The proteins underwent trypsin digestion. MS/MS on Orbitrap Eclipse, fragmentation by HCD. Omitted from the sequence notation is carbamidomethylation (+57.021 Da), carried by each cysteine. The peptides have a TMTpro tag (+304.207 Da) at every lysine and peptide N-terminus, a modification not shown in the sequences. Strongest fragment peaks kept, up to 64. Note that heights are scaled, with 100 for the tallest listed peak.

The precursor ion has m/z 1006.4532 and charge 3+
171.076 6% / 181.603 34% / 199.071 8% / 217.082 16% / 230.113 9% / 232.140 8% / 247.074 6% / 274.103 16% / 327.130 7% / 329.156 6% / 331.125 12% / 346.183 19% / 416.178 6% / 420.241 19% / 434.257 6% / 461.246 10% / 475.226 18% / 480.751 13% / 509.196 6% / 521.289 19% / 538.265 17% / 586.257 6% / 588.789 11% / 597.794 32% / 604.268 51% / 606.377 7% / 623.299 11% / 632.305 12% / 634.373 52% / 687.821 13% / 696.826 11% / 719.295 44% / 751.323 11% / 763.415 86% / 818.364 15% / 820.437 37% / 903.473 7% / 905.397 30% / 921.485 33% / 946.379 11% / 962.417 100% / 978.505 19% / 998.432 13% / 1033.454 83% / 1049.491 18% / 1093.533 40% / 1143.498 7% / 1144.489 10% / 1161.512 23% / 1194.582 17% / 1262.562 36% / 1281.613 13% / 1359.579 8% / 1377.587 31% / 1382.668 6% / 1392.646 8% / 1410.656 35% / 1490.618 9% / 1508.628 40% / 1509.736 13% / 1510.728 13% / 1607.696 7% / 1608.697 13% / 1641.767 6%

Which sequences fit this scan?
DTLEGTGDTSEVMDTQAGSVDEENGR
Match probability: 0.99

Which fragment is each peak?
232.14 -> y(2), 346.18 -> y(3), 475.23 -> y(4), 604.27 -> y(5), 719.30 -> y(6), 818.36 -> y(7), 905.40 -> y(8), 962.42 -> y(9), 1033.45 -> y(10), 1161.51 -> y(11), 1262.56 -> y(12), 1377.59 -> y(13), 1508.63 -> y(14), 1607.70 -> y(15), 420.24 -> b(1), 521.29 -> b(2), 634.37 -> b(3), 763.42 -> b(4), 820.44 -> b(5), 921.49 -> b(6), 978.51 -> b(7), 1093.53 -> b(8), 1194.58 -> b(9), 1281.61 -> b(10), 1410.66 -> b(11), 1509.74 -> b(12), 329.16 -> y(3)-NH3, 586.26 -> y(5)-H2O, 1143.50 -> y(11)-H2O, 1144.49 -> y(11)-NH3, 1359.58 -> y(13)-H2O, 1490.62 -> y(14)-H2O, 903.47 -> b(6)-H2O, 1392.65 -> b(11)-H2O, 606.38 -> a(3), 1382.67 -> a(11), 199.07 -> internal DT-H2O, 217.08 -> internal DT, 230.11 -> internal TQ, 247.07 -> internal MD, 274.10 -> internal TGD, 331.13 -> internal GTGD, 416.18 -> internal DTQA, 1510.73 -> b(12) 13C

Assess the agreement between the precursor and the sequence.
The deviation from the calculated m/z of 1006.4531 is +0.1 ppm.